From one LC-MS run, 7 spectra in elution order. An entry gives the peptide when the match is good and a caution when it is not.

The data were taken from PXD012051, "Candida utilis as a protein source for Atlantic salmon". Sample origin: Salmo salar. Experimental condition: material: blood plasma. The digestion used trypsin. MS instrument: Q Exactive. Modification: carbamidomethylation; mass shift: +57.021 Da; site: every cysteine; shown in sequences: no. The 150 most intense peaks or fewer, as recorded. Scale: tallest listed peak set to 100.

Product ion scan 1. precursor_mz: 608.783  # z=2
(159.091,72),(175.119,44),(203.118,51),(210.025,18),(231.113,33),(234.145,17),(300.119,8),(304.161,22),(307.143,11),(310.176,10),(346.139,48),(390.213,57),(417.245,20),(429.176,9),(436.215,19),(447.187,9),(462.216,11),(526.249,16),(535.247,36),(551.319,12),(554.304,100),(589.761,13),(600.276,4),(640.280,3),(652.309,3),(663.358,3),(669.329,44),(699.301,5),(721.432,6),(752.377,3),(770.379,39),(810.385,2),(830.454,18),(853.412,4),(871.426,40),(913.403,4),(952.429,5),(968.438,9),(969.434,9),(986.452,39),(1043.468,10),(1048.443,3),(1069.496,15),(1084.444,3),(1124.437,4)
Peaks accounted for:
554.304 y4
203.118 a2
346.139 b3
175.119 y1
669.329 y5
871.426 y7
986.452 y8
770.379 y6
231.113 b2
304.161 y2
417.245 y3
436.215 y7^2+
1043.468 y9
447.187 b4
969.434 y8-17
429.176 b4-18
968.438 y8-18
853.412 y7-18
913.403 b8
652.309 y5-17
Top hit: (+26.02)-FGDTTDHIER (toss-up, 45%); else none of these (toss-up, 55%)

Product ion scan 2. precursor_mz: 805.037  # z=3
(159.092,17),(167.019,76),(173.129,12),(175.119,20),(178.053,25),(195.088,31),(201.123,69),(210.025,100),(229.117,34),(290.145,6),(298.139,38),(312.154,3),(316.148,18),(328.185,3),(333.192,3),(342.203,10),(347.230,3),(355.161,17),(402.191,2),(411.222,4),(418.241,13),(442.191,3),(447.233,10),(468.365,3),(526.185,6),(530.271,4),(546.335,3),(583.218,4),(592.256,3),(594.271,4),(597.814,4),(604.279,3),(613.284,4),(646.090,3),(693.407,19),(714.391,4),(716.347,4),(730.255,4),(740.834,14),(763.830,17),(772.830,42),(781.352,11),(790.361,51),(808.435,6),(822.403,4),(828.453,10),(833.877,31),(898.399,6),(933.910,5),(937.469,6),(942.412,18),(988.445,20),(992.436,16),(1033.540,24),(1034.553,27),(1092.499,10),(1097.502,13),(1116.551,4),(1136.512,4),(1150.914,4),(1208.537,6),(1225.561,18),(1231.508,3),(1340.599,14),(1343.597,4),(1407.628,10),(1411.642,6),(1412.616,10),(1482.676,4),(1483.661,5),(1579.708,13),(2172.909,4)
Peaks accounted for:
201.123 a2
790.361 y13^2+
298.139 b3-18
229.117 b2
833.877 y14^2+
175.119 y1
693.407 y5
316.148 b3
1225.561 y9
355.161 int PAAD
992.436 y17^2+
1340.599 y10
1097.502 y8
418.241 y3
1579.708 y13
781.352 y13-18^2+
1092.499 y19^2+
898.399 y15^2+
290.145 y2
1208.537 y9-17
1411.642 y11
808.435 y6
937.469 y7
411.222 b4-18
613.284 y9^2+
1482.676 y12
604.279 y9-18^2+
546.335 y4
Top hit: DLSLTSESPAADQCEDFKKDR picked at isotope +1 (near certain, 99%)
Molecular formula: C99H158N28O40S
Cleavages seen: 18 of 20
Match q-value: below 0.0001
Order taken from the database: D1-L2, T5-S6

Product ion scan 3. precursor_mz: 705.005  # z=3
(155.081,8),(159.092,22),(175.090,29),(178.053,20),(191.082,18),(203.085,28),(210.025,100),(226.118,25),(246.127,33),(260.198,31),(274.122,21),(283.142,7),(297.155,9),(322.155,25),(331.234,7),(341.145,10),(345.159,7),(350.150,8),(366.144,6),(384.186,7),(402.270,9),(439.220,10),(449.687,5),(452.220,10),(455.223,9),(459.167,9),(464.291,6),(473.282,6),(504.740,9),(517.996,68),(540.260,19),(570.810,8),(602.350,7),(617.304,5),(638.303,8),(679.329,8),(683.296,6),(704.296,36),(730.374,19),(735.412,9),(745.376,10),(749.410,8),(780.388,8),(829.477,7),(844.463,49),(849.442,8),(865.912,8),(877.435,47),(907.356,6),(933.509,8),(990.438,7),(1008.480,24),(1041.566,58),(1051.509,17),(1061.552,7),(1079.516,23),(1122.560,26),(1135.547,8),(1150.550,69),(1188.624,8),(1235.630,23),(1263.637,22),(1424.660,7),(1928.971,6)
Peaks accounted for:
1041.566 y9
260.198 y2
175.090 a2
203.085 b2
159.092 Imm-W
780.388 y14^2+
829.477 y7
602.350 y5
366.144 b3
Top hit: AMYWAGDKM(+15.99)PDQVNEVLK picked at isotope +2 (very likely, 85%); else none of these (long shot, 15%)
Molecular formula: C93H143N23O29S2
Cleavages seen: 7 of 17
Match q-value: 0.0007
Order taken from the database: A1-M2, A5-M9, P10-D11, Q12-V13, N14-V16, L17-K18

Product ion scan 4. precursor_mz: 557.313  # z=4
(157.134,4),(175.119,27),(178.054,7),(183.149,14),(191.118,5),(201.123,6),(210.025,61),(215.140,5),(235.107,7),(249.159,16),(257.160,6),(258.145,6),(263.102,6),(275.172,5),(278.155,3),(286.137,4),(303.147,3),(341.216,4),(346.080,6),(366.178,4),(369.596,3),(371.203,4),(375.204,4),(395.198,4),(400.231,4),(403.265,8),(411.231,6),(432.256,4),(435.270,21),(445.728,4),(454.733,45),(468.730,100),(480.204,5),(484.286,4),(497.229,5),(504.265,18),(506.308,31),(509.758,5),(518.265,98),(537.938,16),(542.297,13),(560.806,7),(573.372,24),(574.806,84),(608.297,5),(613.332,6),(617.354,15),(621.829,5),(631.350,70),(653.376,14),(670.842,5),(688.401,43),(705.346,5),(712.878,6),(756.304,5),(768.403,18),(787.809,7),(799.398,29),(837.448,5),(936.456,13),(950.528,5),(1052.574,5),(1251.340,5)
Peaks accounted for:
468.730 b8^2+
518.265 b9^2+
574.806 b10^2+
631.350 b11^2+
688.401 y6
799.398 b7
573.372 y5
936.456 b8
403.265 y3
258.145 y2-17
712.878 b12^2+
613.332 b5
257.160 y2-18
275.172 y2
509.758 b9-17^2+
484.286 b4
371.203 b3
Top hit: RVDLEEGHVIIYIDGLKQK picked at isotope +1 (toss-up, 50%); else RVDLEEGHVIIYLDGLKQK picked at isotope +1 (toss-up, 50%)

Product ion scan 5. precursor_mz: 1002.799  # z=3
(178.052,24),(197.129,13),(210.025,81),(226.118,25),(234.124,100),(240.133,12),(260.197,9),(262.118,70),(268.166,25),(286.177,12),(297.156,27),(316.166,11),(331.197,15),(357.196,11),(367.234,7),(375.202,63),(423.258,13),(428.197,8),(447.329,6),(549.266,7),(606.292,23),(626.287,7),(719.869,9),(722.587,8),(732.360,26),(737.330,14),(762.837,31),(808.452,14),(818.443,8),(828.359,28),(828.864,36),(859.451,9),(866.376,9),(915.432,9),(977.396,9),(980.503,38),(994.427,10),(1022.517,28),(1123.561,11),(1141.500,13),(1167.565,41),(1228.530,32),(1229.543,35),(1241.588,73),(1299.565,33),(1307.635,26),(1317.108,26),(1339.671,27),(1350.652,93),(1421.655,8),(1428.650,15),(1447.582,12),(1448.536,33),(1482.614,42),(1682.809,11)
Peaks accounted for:
234.124 a2
262.118 b2
375.202 b3
980.503 y10
1339.671 y13
808.452 y8
423.258 y3
357.196 b3-18
1682.809 y16
260.197 y2
719.869 y14^2+
Top hit: NFLCTGGTEDKVEDVACKGDSGGALYLK picked at isotope +2 (very likely, 90%)
Molecular formula: C127H202N34O46S2
Cleavages seen: 9 of 27
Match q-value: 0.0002
Order taken from the database: N1-F2, C4-V12, E13-D14, A16-K18, G19-D20, S21-L25, L27-K28

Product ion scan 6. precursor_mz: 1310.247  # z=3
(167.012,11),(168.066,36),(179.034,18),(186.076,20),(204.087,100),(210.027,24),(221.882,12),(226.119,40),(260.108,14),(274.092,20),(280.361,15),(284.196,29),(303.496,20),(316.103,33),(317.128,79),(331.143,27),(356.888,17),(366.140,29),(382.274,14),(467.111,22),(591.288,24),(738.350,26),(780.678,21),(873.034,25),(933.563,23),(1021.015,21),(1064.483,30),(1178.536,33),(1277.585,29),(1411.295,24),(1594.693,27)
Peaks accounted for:
317.128 b3
1178.536 y10
1277.585 y11
331.143 int CGL
738.350 y6
591.288 y5
260.108 b2
Top hit: VCGLCGNYDGNVNNDLLSSNNQLEVDSTHFGNSWK picked at isotope +1 (long shot, 25%); else VCGLCGNYDGNVNNDLLSSNN(+0.98)QLEVDSTHFGNSWK (long shot, 5%); else VCGLCGNYDGNVNN(+0.98)DLLSSNNQLEVDSTHFGNSWK (long shot, 5%); else VCGLCGN(+0.98)YDGNVNNDLLSSNNQLEVDSTHFGNSWK (long shot, 5%); else none of these (toss-up, 60%)

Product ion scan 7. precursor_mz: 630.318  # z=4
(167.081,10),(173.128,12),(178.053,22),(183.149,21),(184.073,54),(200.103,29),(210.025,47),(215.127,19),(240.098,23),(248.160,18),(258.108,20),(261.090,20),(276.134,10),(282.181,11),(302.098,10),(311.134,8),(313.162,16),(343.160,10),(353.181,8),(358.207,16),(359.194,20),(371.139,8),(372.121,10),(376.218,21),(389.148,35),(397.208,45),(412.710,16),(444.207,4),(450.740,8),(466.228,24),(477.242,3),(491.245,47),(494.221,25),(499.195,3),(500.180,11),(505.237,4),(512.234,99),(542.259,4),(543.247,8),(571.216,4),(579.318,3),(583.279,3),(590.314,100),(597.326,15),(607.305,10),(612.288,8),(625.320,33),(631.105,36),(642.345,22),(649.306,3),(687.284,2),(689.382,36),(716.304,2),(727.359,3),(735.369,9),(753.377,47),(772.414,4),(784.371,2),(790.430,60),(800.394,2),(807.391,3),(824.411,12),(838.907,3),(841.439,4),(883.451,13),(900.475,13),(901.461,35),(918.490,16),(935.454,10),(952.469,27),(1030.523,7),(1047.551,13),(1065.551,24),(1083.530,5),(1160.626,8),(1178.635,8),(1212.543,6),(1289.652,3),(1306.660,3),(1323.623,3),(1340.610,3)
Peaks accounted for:
590.314 y5
512.234 b5
790.430 y7
491.245 y4
753.377 b7
397.208 b4
689.382 y6
389.148 int QME
901.461 y8-17
625.320 b6
200.103 int QA
952.469 b9
494.221 b5-18
1065.551 y9
240.098 int EQ-18
183.149 a2
376.218 y3
258.108 int EQ
261.090 int ME
359.194 y3-17
248.160 y2
918.490 y8
358.207 y3-18
597.326 a6
883.451 y15^2+
1047.551 y9-18
900.475 y8-18
824.411 b8
282.181 b3
276.134 int FQ
343.160 int VDQ
935.454 b9-17
607.305 b6-18
302.098 int ADD
735.369 b7-18
1160.626 y10-18
450.740 y8-18^2+
371.139 int QME-18
1178.635 y10
1212.543 b11
772.414 y7-18
444.207 int VDQT
807.391 b8-17
838.907 y14-18^2+
1340.610 b12
Top hit: PLADDLQAQMEQLFQTVVDQTK (near certain, 99%)
Molecular formula: C109H176N28O38S
Cleavages seen: 17 of 21
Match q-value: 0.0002
Order taken from the database: P1-A3, M10-E11, T21-K22